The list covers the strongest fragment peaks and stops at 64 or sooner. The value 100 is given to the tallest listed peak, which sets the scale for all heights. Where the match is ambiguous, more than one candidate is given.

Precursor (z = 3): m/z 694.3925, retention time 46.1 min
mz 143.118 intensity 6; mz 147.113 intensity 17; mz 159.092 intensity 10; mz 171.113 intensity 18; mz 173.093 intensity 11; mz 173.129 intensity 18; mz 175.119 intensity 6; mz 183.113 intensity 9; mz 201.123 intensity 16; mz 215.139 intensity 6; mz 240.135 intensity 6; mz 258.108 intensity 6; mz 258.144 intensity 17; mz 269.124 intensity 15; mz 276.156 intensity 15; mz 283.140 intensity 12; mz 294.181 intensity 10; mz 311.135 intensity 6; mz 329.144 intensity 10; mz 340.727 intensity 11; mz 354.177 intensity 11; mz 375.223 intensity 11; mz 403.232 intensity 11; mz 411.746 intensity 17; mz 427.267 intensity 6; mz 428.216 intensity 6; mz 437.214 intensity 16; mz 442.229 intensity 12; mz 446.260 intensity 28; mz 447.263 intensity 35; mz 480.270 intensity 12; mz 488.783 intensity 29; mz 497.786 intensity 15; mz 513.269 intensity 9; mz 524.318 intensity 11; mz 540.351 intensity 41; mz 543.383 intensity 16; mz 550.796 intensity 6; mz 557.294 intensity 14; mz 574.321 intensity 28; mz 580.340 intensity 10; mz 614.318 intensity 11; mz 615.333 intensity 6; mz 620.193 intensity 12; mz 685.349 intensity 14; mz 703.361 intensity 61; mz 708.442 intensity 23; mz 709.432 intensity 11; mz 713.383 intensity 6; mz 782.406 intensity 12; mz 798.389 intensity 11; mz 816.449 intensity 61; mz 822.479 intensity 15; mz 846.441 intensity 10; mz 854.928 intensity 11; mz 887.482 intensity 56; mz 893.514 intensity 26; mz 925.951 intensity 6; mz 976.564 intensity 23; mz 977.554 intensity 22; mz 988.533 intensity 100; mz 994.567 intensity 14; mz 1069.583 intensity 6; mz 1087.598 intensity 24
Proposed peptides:
#1 LGLKQPANATVATIEQAVEK, 0.95
Mods: none
Formula: C91H157N25O30
Calculated monoisotopic mass: 2080.1528 Da
Precursor mass error: +1.4 ppm
Intensity explained: 74%
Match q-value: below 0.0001
Residues the ladder does not order: L1-G2, L3-Q5, P6-A7, A12-T13
Fragment assignments: 147.113 [y1], 276.156 [y2], 375.223 [y3], 446.260 [y4], 574.321 [y5], 703.361 [y6], 816.449 [y7], 988.533 [y9], 1087.598 [y10], 171.113 [b2], 540.351 [b5], 708.442 [b7], 822.479 [b8], 411.746 [b8++], 893.514 [b9], 447.263 [b9++], 994.567 [b10], 497.786 [b10++], 258.144 [y2-H2O], 557.294 [y5-NH3], 685.349 [y6-H2O], 1069.583 [y10-H2O], 403.232 [b8-NH3++], 976.564 [b10-H2O], 977.554 [b10-NH3], 488.783 [b10-H2O++], 143.118 [a2], 173.093 [AT internal], 173.129 [TV-CO internal], 183.113 [TV-H2O internal], 201.123 [TV internal], 215.139 [TI internal], 258.108 [EQ internal], 283.140 [PAN internal], 311.135 [EQA-H2O internal], 329.144 [EQA internal], 354.177 [PANA internal], 427.267 [GLKQ internal], 428.216 [EQAV internal], 442.229 [IEQA internal]

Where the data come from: Proteolytic enzyme: trypsin. Acquisition details: instrument Q Exactive HF, fragmentation HCD.